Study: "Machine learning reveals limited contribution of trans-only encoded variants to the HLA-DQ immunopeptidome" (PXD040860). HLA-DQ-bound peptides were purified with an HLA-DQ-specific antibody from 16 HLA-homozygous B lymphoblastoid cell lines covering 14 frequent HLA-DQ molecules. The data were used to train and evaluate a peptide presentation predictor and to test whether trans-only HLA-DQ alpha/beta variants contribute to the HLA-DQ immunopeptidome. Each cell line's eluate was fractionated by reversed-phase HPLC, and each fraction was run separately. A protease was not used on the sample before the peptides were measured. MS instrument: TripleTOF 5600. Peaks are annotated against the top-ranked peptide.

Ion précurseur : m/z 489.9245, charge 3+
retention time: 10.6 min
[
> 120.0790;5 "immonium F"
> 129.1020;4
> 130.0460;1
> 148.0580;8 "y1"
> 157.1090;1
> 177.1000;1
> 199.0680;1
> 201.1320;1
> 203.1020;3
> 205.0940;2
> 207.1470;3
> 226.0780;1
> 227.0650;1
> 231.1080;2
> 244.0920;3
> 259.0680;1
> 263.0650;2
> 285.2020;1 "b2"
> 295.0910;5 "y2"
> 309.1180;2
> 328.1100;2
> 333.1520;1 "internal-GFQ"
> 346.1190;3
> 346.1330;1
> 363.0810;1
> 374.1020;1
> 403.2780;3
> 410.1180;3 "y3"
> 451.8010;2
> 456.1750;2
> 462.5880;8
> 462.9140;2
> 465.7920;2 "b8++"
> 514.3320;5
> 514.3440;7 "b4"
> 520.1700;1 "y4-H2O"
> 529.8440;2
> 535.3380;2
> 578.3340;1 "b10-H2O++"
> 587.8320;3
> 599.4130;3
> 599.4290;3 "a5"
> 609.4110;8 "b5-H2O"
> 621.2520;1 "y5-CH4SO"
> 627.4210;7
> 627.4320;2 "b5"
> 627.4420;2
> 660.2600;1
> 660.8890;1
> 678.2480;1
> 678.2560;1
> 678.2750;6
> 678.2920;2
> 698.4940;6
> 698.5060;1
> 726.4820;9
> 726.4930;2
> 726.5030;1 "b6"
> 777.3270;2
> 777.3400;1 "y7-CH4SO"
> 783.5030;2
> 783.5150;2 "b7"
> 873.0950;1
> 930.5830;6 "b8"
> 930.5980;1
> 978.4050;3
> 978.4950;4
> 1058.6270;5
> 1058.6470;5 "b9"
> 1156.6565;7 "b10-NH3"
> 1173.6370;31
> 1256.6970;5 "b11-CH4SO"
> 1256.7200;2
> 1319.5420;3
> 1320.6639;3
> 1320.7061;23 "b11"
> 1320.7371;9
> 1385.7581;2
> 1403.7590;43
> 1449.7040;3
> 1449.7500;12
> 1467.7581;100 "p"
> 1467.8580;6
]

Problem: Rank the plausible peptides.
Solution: RKTKLVGFQDM(ox)E, 99%

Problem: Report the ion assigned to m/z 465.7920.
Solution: Peak at m/z 465.7920, assigned b8++: the first 8 residues (RKTKLVGF), charge 2+.